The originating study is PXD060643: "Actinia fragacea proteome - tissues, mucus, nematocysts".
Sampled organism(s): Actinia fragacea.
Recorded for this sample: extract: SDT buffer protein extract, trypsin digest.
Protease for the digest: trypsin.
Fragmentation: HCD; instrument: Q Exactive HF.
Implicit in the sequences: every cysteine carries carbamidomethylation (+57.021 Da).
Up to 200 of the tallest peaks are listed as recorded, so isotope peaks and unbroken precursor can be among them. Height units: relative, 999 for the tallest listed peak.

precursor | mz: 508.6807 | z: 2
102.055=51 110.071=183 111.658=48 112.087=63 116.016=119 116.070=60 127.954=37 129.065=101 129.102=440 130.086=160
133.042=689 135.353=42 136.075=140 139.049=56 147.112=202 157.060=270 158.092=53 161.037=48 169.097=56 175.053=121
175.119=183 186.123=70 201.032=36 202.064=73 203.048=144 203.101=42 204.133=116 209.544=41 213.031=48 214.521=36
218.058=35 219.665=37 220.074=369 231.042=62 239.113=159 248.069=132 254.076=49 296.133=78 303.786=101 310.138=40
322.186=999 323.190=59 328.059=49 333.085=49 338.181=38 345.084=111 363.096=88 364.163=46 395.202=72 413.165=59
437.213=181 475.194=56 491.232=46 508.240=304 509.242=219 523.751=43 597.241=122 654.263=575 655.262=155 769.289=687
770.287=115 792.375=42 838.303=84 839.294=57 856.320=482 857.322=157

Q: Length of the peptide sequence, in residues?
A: Residues: 8.

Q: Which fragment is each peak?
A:
- imm(R-17), 112.087
- a1, 133.042
- y1-17, 158.092
- y1, 175.119
- internal-GC, 218.058
- a2, 220.074
- b2, 248.069
- y2, 322.186
- y2 M+1, 323.190
- internal-DGC, 333.085
- b3-18, 345.084
- b3, 363.096
- y3, 437.213
- y4, 597.241
- y5, 654.263
- y5 M+1, 655.262
- y6, 769.289
- y6 M+1, 770.287
- y7-18, 838.303
- y7-17, 839.294
- y7, 856.320
- y7 M+1, 857.322

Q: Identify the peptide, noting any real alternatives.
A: CSDGCDFR [99%]